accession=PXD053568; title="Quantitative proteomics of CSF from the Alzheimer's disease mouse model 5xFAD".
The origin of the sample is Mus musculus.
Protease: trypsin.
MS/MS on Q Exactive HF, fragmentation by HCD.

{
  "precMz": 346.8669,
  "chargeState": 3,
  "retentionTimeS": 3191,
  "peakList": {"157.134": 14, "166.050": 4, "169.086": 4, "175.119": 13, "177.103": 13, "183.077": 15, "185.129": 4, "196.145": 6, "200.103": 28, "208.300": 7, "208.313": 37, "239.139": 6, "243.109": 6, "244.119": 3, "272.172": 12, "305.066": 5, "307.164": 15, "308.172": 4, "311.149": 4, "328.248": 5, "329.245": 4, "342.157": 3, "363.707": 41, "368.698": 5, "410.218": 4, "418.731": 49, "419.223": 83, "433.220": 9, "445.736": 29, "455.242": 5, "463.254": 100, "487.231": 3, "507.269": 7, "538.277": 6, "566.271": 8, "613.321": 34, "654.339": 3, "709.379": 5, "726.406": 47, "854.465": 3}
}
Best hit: LAQIH(+57.02)FPR (prob. 75%); else none of these (prob. 25%)
Measured neutral mass: 1037.579 Da
Peaks accounted for: 175.119 (y1), 272.172 (y2), 613.321 (y4), 307.164 (y4^2), 726.406 (y5), 363.707 (y5^2), 854.465 (y6), 463.254 (y7^2), 185.129 (b2), 709.379 (y5-NH3), 419.223 (y6-NH3^2), 157.134 (a2), 200.103 (int. AQ), 308.172 (int. IH(+57.02)), 342.157 (int. H(+57.02)F), 455.242 (int. IH(+57.02)F), 507.269 (int. AQIH(+57.02))